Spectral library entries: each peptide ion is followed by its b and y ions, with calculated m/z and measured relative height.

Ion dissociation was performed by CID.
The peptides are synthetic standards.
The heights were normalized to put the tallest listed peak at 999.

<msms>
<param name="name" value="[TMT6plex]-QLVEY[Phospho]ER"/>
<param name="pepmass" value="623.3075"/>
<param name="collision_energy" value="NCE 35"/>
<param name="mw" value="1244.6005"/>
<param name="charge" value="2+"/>
<mass>175.119 304.162 358.229 444.697 471.313 547.191 570.381 676.234 699.424 775.302 888.386 942.453 1071.496</mass>
<int>40 40 739 40 629 659 769 210 999 549 799 230 749</int>
<label>"y1" "y2" "b1" "y6^2" "b2" "y3" "b3" "y4" "b4" "y5" "y6" "b5" "b6"</label>
</msms>

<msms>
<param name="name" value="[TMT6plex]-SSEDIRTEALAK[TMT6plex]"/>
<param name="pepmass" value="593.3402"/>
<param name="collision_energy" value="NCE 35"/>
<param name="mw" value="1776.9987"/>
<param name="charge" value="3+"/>
<mass>376.276 447.313 533.277 560.397 565.858 623.372 631.434 648.304 861.524</mass>
<int>10 20 10 10 999 10 20 370 10</int>
<label>"y1" "y2" "b3" "y3" "y8^2" "y9^2" "y4" "b4" "y6"</label>
</msms>

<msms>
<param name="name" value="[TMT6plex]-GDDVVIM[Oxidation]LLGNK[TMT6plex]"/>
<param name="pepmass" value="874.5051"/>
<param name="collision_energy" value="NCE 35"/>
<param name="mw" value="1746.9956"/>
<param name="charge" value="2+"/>
<mass>287.192 376.276 402.219 490.319 517.246 547.340 616.314 660.424 715.382 773.508 828.466 920.544 975.502 1033.628 1088.586 1132.696 1201.670 1231.765 1258.691 1346.792 1372.734 1461.818</mass>
<int>30 140 280 90 999 509 350 310 559 270 500 170 150 210 180 140 240 400 50 150 70 10</int>
<label>"b1" "y1" "b2" "y2" "b3" "y3" "b4" "y4" "b5" "y5" "b6" "y6" "b7" "y7" "b8" "y8" "b9" "y9" "b10" "y10" "b11" "y11"</label>
</msms>

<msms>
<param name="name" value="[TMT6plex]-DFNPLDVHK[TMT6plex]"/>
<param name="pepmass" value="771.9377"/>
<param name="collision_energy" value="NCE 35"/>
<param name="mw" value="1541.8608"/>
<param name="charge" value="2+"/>
<mass>345.197 376.276 469.287 492.266 513.335 599.843 606.308 612.403 703.361 727.430 816.445 840.514 931.472 937.567 1030.541 1051.610 1167.600 1198.678</mass>
<int>130 260 20 100 280 20 400 809 50 130 80 30 999 420 200 90 130 110</int>
<label>"b1" "y1" "y6^2" "b2" "y2" "y8^2" "b3" "y3" "b4" "y4" "b5" "y5" "b6" "y6" "b7" "y7" "b8" "y8"</label>
</msms>